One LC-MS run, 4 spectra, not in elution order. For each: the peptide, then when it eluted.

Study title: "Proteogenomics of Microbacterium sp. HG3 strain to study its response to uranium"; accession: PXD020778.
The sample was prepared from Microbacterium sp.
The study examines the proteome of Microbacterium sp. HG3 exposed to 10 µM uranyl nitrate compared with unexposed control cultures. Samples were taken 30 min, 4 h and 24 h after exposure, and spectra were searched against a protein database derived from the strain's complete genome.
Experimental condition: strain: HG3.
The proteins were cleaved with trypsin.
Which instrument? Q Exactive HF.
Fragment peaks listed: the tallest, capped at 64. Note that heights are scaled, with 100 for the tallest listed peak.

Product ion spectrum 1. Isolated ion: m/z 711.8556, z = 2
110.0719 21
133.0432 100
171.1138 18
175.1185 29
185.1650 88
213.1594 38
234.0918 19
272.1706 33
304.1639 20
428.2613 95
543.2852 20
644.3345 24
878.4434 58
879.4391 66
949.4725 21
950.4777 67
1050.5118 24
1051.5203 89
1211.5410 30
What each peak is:
ion	m/z
y1 +R	175.1185
y2 +P	272.1706
y4 +GV	428.2613
y5 +N[+0.9840]	543.2852
y6 +T	644.3345
y8 +SF	878.4434
y9 +A	949.4725
y10 +T	1050.5118
b2 +VL	213.1594
a2	185.1650
imm C(cam)	133.0432
Putative peptide: VLC[+57.0215]TASFTN[+0.9840]GVPR
Est. probability: 0.99
tR = 50.8 min

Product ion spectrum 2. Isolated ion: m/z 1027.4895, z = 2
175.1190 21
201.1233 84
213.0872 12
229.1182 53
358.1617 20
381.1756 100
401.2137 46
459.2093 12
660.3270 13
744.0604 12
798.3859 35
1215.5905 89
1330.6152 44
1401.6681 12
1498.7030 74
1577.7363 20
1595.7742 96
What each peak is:
ion	m/z
y1 +R	175.1190
y3 +PE	401.2137
y6 +STA	660.3270
y11	1215.5905
y12 +N[+0.9840]	1330.6152
y13 +A	1401.6681
y14 +P	1498.7030
y15 +P	1595.7742
y15++	798.3859
b2 +DI	229.1182
b3 +E	358.1617
b4 +T	459.2093
y15-H2O	1577.7363
a2	201.1233
internal PPAN[+0.9840]	381.1756
Putative peptide: DIETPPAN[+0.9840]GEQLQSTAPER
Est. probability: 0.98
tR = 46.2 min

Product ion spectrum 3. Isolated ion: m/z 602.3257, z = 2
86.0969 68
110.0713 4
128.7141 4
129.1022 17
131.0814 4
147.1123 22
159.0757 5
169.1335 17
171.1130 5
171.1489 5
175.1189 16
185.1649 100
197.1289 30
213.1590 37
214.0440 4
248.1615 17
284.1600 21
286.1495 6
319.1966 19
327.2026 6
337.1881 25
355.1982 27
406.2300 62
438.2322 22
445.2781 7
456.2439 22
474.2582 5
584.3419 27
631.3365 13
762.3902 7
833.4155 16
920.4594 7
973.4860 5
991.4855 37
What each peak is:
ion	m/z
y1 +K	147.1123
y4 +AQV	445.2781
y6 +AN[+0.9840]	631.3365
y7 +M	762.3902
y8 +A	833.4155
y9 +S	920.4594
y10 +A	991.4855
b2 +LV	213.1590
y1-H2O	129.1022
y10-H2O	973.4860
a2	185.1649
internal AS-CO	131.0814
internal AS	159.0757
internal VA	171.1130
imm L/I	86.0969
Putative peptide: LVASAMAN[+0.9840]AQVK
Est. probability: 0.90
tR = 31.6 min

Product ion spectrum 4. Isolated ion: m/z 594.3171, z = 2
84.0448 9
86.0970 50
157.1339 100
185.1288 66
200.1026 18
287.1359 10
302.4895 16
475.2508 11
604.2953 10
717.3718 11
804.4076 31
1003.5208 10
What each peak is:
ion	m/z
y4	475.2508
y5 +Q[+0.9840]	604.2953
y6 +L	717.3718
y7 +S	804.4076
y9 +AQ	1003.5208
b2 +AL	185.1288
a2	157.1339
internal AQ	200.1026
internal AQS	287.1359
imm E-H2O	84.0448
imm L/I	86.0970
Putative peptide: ALAQSLQ[+0.9840]AQEK
Est. probability: 0.95
tR = 24.7 min